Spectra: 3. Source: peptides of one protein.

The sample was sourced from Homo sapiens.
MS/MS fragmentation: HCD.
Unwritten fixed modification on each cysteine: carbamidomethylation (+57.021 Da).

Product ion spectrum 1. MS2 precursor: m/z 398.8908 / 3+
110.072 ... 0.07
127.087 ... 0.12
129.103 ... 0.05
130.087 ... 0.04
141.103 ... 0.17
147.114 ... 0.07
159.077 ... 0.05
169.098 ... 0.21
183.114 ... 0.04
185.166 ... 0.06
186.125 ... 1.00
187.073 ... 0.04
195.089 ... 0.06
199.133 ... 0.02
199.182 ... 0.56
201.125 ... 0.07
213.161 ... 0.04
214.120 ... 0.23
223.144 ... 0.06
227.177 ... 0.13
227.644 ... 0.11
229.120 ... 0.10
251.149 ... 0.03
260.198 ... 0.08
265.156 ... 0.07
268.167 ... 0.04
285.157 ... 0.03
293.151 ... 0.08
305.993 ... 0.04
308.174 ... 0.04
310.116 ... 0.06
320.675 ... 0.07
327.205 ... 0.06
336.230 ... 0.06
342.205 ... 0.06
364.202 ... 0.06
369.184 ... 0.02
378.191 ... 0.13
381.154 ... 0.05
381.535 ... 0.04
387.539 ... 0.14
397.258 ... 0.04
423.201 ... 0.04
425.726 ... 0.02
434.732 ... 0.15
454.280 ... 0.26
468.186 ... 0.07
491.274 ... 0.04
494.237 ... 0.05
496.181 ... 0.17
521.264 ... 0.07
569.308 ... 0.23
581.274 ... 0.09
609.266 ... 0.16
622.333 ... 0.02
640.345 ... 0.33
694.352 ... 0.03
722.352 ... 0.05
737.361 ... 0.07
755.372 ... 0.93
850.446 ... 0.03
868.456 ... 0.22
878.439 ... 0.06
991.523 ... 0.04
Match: NVLLDADGHIK
Confidence: very high, 99%
Other possibilities: nothing close
Ions assigned: 110.072 = imm H | 129.103 = y1-H2O | 130.087 = y1-NH3 | 147.114 = y1 | 159.077 = int(DA-CO) | 185.166 = int(VL-CO) | 186.125 = a2 | 187.073 = int(DA) | 195.089 = int(GH) | 199.133 = y3(2+) | 199.182 = int(LL-CO) | 201.125 = int(LD-CO) | 213.161 = int(VL) | 214.120 = b2 | 227.177 = int(LL) | 227.644 = y4(2+) | 229.120 = int(LD) | 251.149 = int(HI) | 260.198 = y2 | 285.157 = y5(2+) | 308.174 = int(GHI) | 310.116 = int(DGH) | 320.675 = y6(2+) | 327.205 = b3 | 342.205 = int(LLD) | 369.184 = y7-H2O(2+) | 378.191 = y7(2+) | 381.154 = int(ADGH) | 397.258 = y3 | 423.201 = int(DGHI) | 425.726 = y8-H2O(2+) | 434.732 = y8(2+) | 454.280 = y4 | 491.274 = y9(2+) | 569.308 = y5 | 622.333 = y6-H2O | 640.345 = y6 | 737.361 = y7-H2O | 755.372 = y7 | 850.446 = y8-H2O | 868.456 = y8

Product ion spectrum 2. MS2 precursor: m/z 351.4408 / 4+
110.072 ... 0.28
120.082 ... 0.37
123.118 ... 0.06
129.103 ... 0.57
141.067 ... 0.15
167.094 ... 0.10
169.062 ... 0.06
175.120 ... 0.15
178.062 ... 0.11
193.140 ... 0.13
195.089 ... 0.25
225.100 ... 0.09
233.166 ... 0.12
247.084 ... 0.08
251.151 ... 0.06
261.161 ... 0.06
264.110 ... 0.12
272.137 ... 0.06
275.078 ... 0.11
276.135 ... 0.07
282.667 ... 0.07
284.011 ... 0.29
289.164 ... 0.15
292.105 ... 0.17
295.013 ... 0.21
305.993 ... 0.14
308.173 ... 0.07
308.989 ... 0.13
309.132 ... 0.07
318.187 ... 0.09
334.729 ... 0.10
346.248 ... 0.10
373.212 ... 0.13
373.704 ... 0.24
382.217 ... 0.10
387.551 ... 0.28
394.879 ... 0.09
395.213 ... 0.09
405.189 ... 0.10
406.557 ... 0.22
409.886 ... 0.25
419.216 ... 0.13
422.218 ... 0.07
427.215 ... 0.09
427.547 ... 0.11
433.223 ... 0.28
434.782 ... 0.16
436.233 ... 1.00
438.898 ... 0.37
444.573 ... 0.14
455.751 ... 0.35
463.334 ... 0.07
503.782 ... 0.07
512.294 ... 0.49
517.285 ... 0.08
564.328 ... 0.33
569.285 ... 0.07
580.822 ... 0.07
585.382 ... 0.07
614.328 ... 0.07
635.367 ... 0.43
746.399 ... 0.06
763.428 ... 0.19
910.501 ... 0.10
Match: ANGHLFQAKRFN
Confidence: high, 95%
Other possibilities: nothing close
Ions assigned: 110.072 = imm H | 120.082 = imm F | 167.094 = int(GH-CO) | 169.062 = b2-NH3 | 195.089 = int(GH) | 225.100 = b3-H2O | 233.166 = int(LF-CO) | 251.151 = int(HL) | 261.161 = int(LF) | 276.135 = int(FQ) | 282.667 = y4(2+) | 308.173 = int(GHL) | 309.132 = int(NGH) | 318.187 = y5(2+) | 373.704 = y6-NH3(2+) | 382.217 = y6(2+) | 387.551 = y9(3+) | 406.557 = y10(3+) | 422.218 = int(NGHL) | 436.233 = y3 | 444.573 = y11(3+) | 455.751 = y7(2+) | 503.782 = y8-NH3(2+) | 512.294 = y8(2+) | 564.328 = y4 | 580.822 = y9(2+) | 635.367 = y5 | 746.399 = y6-NH3 | 763.428 = y6 | 910.501 = y7

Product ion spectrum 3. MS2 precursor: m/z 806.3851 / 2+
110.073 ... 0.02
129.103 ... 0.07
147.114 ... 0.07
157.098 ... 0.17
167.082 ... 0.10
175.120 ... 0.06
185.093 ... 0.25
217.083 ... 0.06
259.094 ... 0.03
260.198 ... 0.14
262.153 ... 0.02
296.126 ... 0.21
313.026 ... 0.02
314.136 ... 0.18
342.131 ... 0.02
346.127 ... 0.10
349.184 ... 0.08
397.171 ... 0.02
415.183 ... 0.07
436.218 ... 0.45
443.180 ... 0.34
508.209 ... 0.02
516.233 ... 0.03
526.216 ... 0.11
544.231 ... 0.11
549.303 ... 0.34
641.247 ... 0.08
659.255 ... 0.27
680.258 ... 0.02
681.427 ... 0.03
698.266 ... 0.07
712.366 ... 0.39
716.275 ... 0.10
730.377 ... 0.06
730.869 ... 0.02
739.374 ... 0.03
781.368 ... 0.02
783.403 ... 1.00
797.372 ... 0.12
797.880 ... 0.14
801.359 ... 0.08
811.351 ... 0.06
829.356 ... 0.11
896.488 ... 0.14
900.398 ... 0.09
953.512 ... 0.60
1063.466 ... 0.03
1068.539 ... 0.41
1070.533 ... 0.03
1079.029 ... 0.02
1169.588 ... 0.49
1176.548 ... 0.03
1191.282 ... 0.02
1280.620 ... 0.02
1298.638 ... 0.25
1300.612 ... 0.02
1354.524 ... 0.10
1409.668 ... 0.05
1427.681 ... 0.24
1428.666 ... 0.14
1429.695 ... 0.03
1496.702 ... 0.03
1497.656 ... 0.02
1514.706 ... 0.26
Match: PSEETDGIAYISSSR
Confidence: very high, 99%
Other possibilities: nothing close
Ions assigned: 157.098 = a2 | 167.082 = b2-H2O | 175.120 = y1 | 185.093 = b2 | 217.083 = int(SE) | 259.094 = int(EE) | 262.153 = y2 | 296.126 = b3-H2O | 314.136 = b3 | 346.127 = int(SEE) | 349.184 = y3 | 415.183 = a4 | 436.218 = y4 | 443.180 = b4 | 516.233 = a5 | 526.216 = b5-H2O | 544.231 = b5 | 549.303 = y5 | 641.247 = b6-H2O | 659.255 = b6 | 698.266 = b7-H2O | 712.366 = y6 | 716.275 = b7 | 783.403 = y7 | 797.372 = prec-H2O(2+) | 797.880 = prec-H2O(2+) isotope | 811.351 = b8-H2O | 829.356 = b8 | 896.488 = y8 | 900.398 = b9 | 953.512 = y9 | 1063.466 = b10 | 1068.539 = y10 | 1169.588 = y11 | 1176.548 = b11 | 1280.620 = y12-H2O | 1298.638 = y12 | 1409.668 = y13-H2O | 1427.681 = y13 | 1496.702 = y14-H2O | 1514.706 = y14

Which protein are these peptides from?
Protein kinase C zeta type (PRKCZ, Q05513).

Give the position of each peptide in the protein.
ANGHLFQAKRFN (128-139), PSEETDGIAYISSSR (205-219), NVLLDADGHIK (381-391).

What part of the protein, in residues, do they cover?
The sequence coverage is 38 of 592 residues, equal to 6%.